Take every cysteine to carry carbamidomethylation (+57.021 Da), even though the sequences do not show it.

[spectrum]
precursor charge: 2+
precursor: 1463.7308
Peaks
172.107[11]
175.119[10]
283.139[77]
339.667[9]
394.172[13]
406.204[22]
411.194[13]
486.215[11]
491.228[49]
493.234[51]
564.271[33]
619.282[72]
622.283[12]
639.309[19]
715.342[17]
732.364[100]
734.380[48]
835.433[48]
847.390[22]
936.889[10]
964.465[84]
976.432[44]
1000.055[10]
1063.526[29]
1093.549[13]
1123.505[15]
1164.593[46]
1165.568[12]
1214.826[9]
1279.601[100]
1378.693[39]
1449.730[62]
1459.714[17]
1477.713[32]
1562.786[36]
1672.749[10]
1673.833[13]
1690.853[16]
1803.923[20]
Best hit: (pyro)-QPPGQQLDEFLQLAVDTVETGLASGSSR
Confidence in the match: 99%
Mods: cyclisation to pyroglutamate on the N-terminus
Monoisotopic mass: 2925.4356 Da
Precursor error: +3.9 ppm
Intensity explained: 91%
Bond coverage: 20 of 27
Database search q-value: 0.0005
Order not fixed by the main ion series: Q1-Q5, G21-L22, G25-S27
Ions assigned: y1 at 175.119; int. PGQ at 283.139; y4 at 406.204; int. PGQQ at 411.194; int. QLDE at 486.215; b5 at 491.228; y5 at 493.234; y6 at 564.271; b6 at 619.282; int. PGQQLD at 639.309; b7-NH3 at 715.342; b7 at 732.364; y8 at 734.380; y9 at 835.433; b8 at 847.390; y10 at 964.465; b9 at 976.432; y11 at 1063.526; b10 at 1123.505; y12 at 1164.593; y13 at 1279.601; y14 at 1378.693; y15 at 1449.730; b13-H2O at 1459.714; b13 at 1477.713; y16 at 1562.786; y17-NH3 at 1673.833; y17 at 1690.853; y18 at 1803.923

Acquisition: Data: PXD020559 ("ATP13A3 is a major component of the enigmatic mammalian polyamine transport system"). Sample: Cricetulus griseus. Sample conditions: strain: CHO cells; material: cells; extract: membrane fraction. Digest: trypsin. Mass spectrometer: Q Exactive HF. Where isotope peaks gave a fragment's charge, it was converted to its singly charged m/z.